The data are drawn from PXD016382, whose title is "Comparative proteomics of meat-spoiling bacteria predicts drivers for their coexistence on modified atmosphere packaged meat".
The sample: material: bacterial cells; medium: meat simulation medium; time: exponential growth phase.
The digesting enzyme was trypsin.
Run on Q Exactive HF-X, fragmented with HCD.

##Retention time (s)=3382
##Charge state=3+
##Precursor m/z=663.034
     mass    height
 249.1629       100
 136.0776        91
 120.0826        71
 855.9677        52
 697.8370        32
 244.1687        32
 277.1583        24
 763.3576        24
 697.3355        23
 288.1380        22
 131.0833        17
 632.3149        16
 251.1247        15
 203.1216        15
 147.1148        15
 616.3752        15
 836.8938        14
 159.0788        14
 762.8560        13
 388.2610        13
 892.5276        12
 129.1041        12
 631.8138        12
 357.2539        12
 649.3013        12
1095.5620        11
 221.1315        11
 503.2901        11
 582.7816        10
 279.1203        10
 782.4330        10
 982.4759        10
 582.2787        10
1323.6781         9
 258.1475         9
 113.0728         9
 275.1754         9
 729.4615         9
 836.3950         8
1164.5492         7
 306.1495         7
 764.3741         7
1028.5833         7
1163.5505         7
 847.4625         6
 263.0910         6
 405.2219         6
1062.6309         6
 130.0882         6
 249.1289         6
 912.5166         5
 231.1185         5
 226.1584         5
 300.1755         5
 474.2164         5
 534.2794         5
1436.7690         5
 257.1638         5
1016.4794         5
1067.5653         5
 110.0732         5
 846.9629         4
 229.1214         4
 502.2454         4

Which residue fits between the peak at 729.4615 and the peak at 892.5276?
The two peaks differ by 163.0661; this matches tyrosine (Y), residue mass 163.0633.

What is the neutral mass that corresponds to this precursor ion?
Mass (neutral) 1986.080 Da, computed as (m/z − 1.00728) × 3.

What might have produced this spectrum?
YIFTERN(deam)GIYIIDLQK (prob. 0.95)

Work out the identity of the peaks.
| m/z | ion |
|---|---|
| 120.0826 | Imm-F |
| 129.1041 | y1-H2O |
| 130.0882 | y1-NH3 |
| 136.0776 | Imm-Y |
| 147.1148 | y1 |
| 221.1315 | int. FT-CO |
| 229.1214 | int. ID |
| 249.1289 | int. FT |
| 249.1629 | a2 |
| 257.1638 | y2-H2O |
| 258.1475 | y2-NH3 |
| 275.1754 | y2 |
| 277.1583 | b2 |
| 300.1755 | y5-NH3++ |
| 388.2610 | y3 |
| 503.2901 | y4 |
| 616.3752 | y5 |
| 729.4615 | y6 |
| 782.4330 | y13++ |
| 846.9629 | y14-H2O++ |
| 847.4625 | y14-NH3++ |
| 855.9677 | y14++ |
| 892.5276 | y7 |
| 912.5166 | y15++ |
| 982.4759 | b8 |
| 1062.6309 | y9 |
| 1067.5653 | a9 |
| 1095.5620 | b9 |

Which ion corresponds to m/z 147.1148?
You are looking at y1 at m/z 147.1148, which corresponds to the last residue (K), charge 1+.

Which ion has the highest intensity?
Identity of m/z 249.1629: a2 - the first 2 residues (YI), charge 1+, minus CO.